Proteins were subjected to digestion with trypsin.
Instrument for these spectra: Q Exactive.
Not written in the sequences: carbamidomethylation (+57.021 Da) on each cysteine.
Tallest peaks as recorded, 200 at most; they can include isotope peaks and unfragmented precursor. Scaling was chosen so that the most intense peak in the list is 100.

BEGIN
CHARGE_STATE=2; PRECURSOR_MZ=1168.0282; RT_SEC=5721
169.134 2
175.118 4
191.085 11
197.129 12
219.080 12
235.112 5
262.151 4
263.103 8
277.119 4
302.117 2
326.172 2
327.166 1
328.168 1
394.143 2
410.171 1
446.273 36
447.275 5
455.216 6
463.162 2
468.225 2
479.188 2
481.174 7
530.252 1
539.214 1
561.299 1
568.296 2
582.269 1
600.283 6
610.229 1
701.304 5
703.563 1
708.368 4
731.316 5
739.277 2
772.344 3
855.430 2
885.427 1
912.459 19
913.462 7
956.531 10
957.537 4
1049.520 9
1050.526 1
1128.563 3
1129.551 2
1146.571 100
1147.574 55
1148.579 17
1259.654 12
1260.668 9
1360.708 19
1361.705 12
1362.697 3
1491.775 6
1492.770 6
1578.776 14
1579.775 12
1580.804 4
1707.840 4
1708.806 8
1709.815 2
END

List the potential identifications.
SMFDFESMTLPHGFFDAISR (very strong)

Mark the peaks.
y10 1146.571
y10 13C 1147.574
y4 446.273
y12 1360.708
y8 912.459
y10 13C2 1148.579
y14 1578.776
y12 13C 1361.705
b2 219.080
y11 1259.654
y14 13C 1579.775
a2 191.085
y9 1049.520
y11 13C 1260.668
int. FD 263.103
y8 13C 913.462
b4 481.174
y4 13C 447.275
int. PHGFFD 701.304
y1 175.118
y6 708.368
int. FE 277.119
y2 262.151
y10-18 1128.563
y12 13C2 1362.697
y7 855.430
b4-18 463.162
y10-17 1129.551
int. MFD 394.143
b6-18 739.277
int. FDF 410.171
y9 13C 1050.526
y5 561.299
int. FDFE 539.214
b5-18 610.229

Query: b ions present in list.
b2 and b4.